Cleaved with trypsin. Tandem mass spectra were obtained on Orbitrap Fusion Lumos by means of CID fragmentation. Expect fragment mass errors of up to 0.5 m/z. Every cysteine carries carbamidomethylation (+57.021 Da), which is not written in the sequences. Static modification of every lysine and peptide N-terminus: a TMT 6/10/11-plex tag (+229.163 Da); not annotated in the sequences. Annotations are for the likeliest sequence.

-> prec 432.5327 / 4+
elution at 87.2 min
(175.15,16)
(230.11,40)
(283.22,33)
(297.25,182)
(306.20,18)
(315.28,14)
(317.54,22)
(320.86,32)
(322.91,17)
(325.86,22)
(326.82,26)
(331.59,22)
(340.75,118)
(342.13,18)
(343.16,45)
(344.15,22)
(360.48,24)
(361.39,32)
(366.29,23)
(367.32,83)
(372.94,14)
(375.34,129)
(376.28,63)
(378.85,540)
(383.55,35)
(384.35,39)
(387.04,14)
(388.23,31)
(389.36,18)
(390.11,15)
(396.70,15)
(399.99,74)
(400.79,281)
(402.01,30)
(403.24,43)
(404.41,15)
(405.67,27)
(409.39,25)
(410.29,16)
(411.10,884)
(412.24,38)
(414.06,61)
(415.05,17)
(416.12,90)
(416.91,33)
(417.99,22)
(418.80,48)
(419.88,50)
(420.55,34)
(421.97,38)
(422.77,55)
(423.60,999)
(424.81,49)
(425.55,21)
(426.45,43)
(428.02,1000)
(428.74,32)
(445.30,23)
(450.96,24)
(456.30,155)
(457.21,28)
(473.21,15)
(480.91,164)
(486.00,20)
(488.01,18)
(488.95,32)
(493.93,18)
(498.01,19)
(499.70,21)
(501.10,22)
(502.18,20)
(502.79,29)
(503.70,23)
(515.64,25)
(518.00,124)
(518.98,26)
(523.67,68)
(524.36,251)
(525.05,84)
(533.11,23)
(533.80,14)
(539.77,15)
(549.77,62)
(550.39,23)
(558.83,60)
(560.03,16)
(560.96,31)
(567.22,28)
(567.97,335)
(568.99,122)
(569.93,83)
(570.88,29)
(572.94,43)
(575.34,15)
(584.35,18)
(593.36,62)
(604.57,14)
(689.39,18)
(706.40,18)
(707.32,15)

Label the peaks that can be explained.
297.25,b3++
340.75,b4++
343.16,b1
367.32,y2++
375.34,b5-H2O++
378.85,y6+++
428.02,parent-H2O++++
456.30,b2
457.21,b2 M+1
480.91,y4++
524.36,y5++
567.97,y6++
593.36,b3

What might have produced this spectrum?
IIHSSVQKK, probability 0.98

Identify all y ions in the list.
y2, y4, y5 and y6.

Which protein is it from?
ER membrane protein complex subunit 1 (Emc1, A0A8I5ZYA8), residues 772 to 780.